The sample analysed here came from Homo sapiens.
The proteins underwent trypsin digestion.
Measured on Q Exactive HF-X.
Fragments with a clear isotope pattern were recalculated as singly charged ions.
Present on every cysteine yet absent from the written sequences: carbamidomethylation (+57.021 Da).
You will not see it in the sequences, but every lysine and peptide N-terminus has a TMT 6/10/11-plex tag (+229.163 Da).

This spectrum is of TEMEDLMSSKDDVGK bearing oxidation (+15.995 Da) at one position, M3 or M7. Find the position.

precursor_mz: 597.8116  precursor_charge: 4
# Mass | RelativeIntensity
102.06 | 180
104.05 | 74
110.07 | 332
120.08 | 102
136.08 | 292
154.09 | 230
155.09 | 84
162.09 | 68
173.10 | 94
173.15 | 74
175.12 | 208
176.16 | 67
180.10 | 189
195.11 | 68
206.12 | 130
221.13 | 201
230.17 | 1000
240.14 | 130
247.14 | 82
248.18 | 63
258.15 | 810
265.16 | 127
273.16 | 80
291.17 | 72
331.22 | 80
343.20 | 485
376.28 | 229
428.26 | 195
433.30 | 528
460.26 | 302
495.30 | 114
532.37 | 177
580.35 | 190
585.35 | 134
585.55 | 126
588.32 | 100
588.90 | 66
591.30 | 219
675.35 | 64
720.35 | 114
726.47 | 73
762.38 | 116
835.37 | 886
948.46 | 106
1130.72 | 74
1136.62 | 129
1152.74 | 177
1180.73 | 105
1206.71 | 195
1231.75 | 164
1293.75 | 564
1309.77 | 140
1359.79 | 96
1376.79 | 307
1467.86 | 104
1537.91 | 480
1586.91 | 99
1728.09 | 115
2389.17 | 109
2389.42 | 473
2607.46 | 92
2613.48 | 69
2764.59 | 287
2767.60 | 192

The site turns out to be M7: TEMEDLM[+15.9949]SSKDDVGK. With the modification on M7 there is a fit to b3 at 591.30, b4 at 720.35 and b5 at 835.37; with it on M3 there is not.

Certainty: 99%
Assignments: y1 376.28 | y2 433.30 | y3 532.37 | y7 1206.71 | y8 1293.75 | b1 331.22 | b2 460.26 | b3 591.30 | b4 720.35 | b5 835.37 | b6 948.46 | y9-CH4SO 1376.79 | int(KDD) 588.32 | int(SKDD) 675.35 | imm(E) 102.06 | imm(M) 104.05 | whole tag 230.17